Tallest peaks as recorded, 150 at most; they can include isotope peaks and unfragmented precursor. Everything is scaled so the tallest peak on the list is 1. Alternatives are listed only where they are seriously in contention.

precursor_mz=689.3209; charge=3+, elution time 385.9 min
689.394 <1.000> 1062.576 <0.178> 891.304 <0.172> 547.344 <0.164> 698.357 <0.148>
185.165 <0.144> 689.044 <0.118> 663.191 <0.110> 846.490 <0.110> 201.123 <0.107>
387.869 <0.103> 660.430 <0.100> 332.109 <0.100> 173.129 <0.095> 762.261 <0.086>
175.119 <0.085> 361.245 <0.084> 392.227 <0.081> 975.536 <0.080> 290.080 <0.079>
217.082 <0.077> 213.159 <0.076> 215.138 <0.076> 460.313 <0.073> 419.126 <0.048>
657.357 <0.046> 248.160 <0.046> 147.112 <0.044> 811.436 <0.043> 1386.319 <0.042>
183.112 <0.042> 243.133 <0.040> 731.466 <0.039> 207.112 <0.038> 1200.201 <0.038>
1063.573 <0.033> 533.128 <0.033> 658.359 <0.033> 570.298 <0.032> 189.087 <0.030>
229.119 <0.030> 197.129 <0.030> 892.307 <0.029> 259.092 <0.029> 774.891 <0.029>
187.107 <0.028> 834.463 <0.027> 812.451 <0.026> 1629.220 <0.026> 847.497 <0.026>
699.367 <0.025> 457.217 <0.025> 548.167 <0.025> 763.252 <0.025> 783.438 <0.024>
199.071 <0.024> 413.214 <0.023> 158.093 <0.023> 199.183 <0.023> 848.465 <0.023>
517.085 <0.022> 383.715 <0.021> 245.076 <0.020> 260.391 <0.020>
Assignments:
ion	m/z
y1 +K	147.11
y2 +T	248.16
y3 +L	361.25
y4 +V	460.31
y5 +S	547.34
y6 +L	660.43
y7 +A	731.47
y8 +D	846.49
y9 +E	975.54
y10 +S	1062.58
b2 +C(+57.02)E	290.08
b3 +E	419.13
b4 +E	548.17
b5 +D	663.19
b6 +V	762.26
b7 +E	891.30
internal IS-CO	173.13
internal IS-H2O	183.11
internal VL-CO	185.17
internal SV	187.11
internal SE-CO	189.09
internal LT-H2O	197.13
internal SE-H2O	199.07
internal IS	201.12
internal VL	213.16
internal LT	215.14
internal SE	217.08
internal VE	229.12
internal EI	243.13
internal ED	245.08
internal EE	259.09
internal SED	332.11
y8 13C	847.50
b7 13C	892.31
y10 13C	1063.57
Leading candidate: C(+57.02)EEEDVEISEDALSVLTK
Estimated confidence: 99%
Calculated mass: 2064.9409 Da
Error: -0.0 ppm
Matched intensity: 53%
Backbone bonds with an ion: 16 of 17
From protein: RuvB-like helicase (TRIADDRAFT_36940, B3RKS2)
Observed mass: 2064.941 Da
Residues whose order the peaks leave open: C1-E2

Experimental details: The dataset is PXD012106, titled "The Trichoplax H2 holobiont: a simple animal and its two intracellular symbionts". The sample was sourced from Trichoplax sp. H2. Recorded for this sample: material: whole animals. Proteolytic enzyme: trypsin. Mass spectrometer Q Exactive, fragmentation HCD.